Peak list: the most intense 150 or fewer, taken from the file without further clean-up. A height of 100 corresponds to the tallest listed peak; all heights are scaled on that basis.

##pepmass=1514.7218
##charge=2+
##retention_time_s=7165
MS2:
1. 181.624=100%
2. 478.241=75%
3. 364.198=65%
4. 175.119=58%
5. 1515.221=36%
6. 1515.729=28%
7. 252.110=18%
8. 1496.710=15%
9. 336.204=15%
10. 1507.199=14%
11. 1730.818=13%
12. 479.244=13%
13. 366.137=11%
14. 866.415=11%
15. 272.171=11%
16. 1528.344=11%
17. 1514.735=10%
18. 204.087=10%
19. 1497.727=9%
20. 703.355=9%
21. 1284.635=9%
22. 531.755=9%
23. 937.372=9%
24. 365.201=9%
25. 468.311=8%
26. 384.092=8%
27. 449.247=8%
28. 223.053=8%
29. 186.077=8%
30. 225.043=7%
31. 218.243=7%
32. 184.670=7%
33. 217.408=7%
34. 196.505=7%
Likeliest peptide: (+42.01)-ALHNPQYIFGDFSPDEFNQFFVTPR
Match probability: 90%
Lower-ranked matches: none in contention
Modified residues: acetylation on the N-terminus | Chemical formula: C143H194N34O40 | Monoisotopic mass: 3027.4192 Da | Error: +3.3 ppm | Share of listed intensity explained: 50% | Cleavages seen: 9 of 24 | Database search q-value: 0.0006 | Protein: Ubiquitin carboxyl-terminal hydrolase (Usp10, A0A9J7JLI9) | Organism: Cricetulus griseus
Peak annotations: 175.119 y1, 272.171 y2, 1284.635 y10, 1496.710 y12, 1730.818 y14, 364.198 b3, 478.241 b4, 703.355 b6, 866.415 b7, 336.204 a3, 252.110 internal HN, 365.201 b3 iso1, 479.244 b4 iso1

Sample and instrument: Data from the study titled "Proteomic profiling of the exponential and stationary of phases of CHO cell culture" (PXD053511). Organism(s): Cricetulus griseus. Experimental condition: strain: CHO-K1GS (non-antibody producing); material: cell pellet; medium: CD FortiCHO with 4 mM L-glutamine; treatment: cycloheximide before harvest; dose: 100 µg/ml for 5 min; time: 96 h (exponential phase). Enzyme used for proteolysis: trypsin. Fragmentation by HCD; spectra measured on Orbitrap Eclipse.